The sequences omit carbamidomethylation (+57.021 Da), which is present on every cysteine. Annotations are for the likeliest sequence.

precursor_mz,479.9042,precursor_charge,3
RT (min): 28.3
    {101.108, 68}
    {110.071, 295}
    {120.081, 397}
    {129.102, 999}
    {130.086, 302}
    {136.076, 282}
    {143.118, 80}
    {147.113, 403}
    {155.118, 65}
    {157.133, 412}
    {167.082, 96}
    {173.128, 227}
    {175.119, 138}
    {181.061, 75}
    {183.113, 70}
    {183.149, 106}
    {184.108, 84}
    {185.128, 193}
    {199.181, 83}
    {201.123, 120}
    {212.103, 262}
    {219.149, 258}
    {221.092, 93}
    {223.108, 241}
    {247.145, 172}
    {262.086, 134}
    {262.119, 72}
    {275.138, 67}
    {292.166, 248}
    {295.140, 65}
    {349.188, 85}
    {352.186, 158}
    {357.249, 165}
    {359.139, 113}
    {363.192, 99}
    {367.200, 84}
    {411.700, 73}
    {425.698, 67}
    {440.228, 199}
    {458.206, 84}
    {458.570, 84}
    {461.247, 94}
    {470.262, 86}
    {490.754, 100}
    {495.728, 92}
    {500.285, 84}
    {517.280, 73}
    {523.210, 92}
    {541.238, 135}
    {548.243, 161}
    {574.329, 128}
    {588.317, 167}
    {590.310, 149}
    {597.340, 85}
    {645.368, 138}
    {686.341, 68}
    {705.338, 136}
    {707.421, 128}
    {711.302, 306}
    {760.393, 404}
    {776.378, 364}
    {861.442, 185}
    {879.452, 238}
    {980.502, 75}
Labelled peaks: 101.11 imm. K; 110.07 imm. H; 129.10 y1-H2O; 130.09 y1-NH3; 147.11 y1; 184.11 a2; 212.10 b2; 295.14 b3-CH4SO; 357.25 y3; 359.14 b3; 363.19 y6^2+; 425.70 b8^2+; 440.23 y8^2+; 458.21 b4; 458.57 p-CH4SO^3+; 490.75 y9^2+; 517.28 y4; 523.21 PGHAC internal; 541.24 b10^2+; 588.32 y5; 879.45 y8; 980.50 y9
Candidate: PNM(ox)VTPGHACPIK
Assignment confidence: confident, 99%
Modified residues: oxidation on M3; Molecular formula: C61H100N18O18S2; Calculated mass: 1436.6904 Da; Mass error: +0.2 ppm; Bonds covered: 9 of 12; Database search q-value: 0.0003; Source protein: Fructose-bisphosphate aldolase C (Aldoc, P05063); Neutral mass: 1436.691 Da; Order taken from the database: P1-N2, P6-G7, P11-I12

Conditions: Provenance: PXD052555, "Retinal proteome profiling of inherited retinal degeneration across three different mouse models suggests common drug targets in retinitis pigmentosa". Origin (species): Mus musculus. Recorded for this sample: material: retina; genotype: Pde6b rd10 homozygous; health: retinitis pigmentosa model; time: postnatal day 38; setting: dark rearing to postnatal day 28, then cyclic light rearing for 9 days; sex: female. Proteolytic enzyme: trypsin. Spectra were recorded on Q Exactive using HCD fragmentation.